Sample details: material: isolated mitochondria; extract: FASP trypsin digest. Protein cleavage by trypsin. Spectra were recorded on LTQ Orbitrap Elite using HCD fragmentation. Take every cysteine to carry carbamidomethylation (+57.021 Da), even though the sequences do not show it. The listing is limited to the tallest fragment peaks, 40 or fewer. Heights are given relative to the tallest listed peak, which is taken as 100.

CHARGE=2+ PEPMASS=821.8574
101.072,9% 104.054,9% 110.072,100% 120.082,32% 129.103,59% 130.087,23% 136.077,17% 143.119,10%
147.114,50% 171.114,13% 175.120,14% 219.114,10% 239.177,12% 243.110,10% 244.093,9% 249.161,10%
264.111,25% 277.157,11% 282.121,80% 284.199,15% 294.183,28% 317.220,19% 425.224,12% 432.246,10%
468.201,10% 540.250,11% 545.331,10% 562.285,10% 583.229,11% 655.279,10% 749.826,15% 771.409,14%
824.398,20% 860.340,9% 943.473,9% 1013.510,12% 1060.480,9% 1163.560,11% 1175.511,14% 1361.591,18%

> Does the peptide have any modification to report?
No, none.

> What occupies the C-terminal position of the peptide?
It is lysine (K).

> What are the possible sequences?
SGHWDNYKDDMFK
Certainty: secure
Other candidates: none found

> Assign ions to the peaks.
y(1) 147.114
y(2) 294.183
y(3) 425.224
y(4) 540.250
y(5) 655.279
y(8) 1060.480
y(9) 1175.511
y(10) 1361.591
y(11)^2 749.826
b(3) 282.121
b(4) 468.201
b(5) 583.229
b(7) 860.340
y(1)-H2O 129.103
y(1)-NH3 130.087
y(2)-NH3 277.157
b(3)-H2O 264.111
imm(M) 104.054
imm(H) 110.072
imm(F) 120.082
imm(Y) 136.077